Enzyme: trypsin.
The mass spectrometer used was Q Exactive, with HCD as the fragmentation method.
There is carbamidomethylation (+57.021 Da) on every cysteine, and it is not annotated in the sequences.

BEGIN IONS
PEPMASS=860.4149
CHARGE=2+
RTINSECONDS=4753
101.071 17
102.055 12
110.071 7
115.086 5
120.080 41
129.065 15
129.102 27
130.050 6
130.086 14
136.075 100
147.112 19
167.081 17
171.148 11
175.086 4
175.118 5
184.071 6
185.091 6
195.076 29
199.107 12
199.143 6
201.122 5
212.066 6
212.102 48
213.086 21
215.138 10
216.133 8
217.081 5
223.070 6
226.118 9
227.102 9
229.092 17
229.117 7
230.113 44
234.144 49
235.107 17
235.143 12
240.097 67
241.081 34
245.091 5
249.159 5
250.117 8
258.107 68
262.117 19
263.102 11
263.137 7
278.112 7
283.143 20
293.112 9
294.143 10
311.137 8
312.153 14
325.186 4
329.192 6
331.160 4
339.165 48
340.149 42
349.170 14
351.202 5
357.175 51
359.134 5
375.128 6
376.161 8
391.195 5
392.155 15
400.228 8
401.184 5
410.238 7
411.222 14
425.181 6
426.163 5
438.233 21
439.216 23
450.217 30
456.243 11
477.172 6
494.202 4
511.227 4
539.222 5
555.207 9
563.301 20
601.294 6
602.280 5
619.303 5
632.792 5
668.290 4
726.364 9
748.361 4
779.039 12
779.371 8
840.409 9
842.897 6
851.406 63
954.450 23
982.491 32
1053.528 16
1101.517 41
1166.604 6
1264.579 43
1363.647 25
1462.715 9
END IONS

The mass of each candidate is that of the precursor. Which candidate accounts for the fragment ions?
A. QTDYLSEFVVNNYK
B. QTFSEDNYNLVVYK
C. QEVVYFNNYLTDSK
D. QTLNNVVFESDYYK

C, peptide QEVVYFNNYLTDSK. Count the b and y ions that match: 2 for A, 2 for B, 17 for C and 2 for D.

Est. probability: 0.99
Assignments: [(101.071, "a1"), (102.055, "imm. E"), (120.080, "imm. F"), (129.102, "y1-18"), (130.086, "y1-17"), (136.075, "imm. Y"), (147.112, "y1"), (171.148, "internal-VV-28"), (199.143, "internal-VV"), (201.122, "internal-EV-28"), (215.138, "internal-LT"), (216.133, "y2-18"), (217.081, "internal-TD"), (229.092, "internal-NN"), (229.117, "internal-EV"), (230.113, "a2"), (234.144, "y2"), (235.143, "internal-VY-28"), (240.097, "b2-18"), (241.081, "b2-17"), (250.117, "internal-NY-28"), (258.107, "b2"), (262.117, "internal-FN"), (263.137, "internal-VY"), (278.112, "internal-NY"), (283.143, "internal-YF-28"), (311.137, "internal-YF"), (331.160, "y3-18"), (339.165, "b3-18"), (340.149, "b3-17"), (349.170, "y3"), (357.175, "b3"), (376.161, "internal-FNN"), (391.195, "internal-NYL"), (392.155, "internal-NNY"), (425.181, "internal-YFN"), (438.233, "b4-18"), (439.216, "b4-17"), (450.217, "y4"), (456.243, "b4"), (539.222, "internal-YFNN"), (563.301, "y5"), (601.294, "b5-18"), (602.280, "b5-17"), (619.303, "b5"), (632.792, "y10^2+"), (726.364, "y6"), (748.361, "b6-18"), (840.409, "y7"), (851.406, "prec-18^2+"), (954.450, "y8"), (1101.517, "y9"), (1264.579, "y10"), (1363.647, "y11"), (1462.715, "y12")]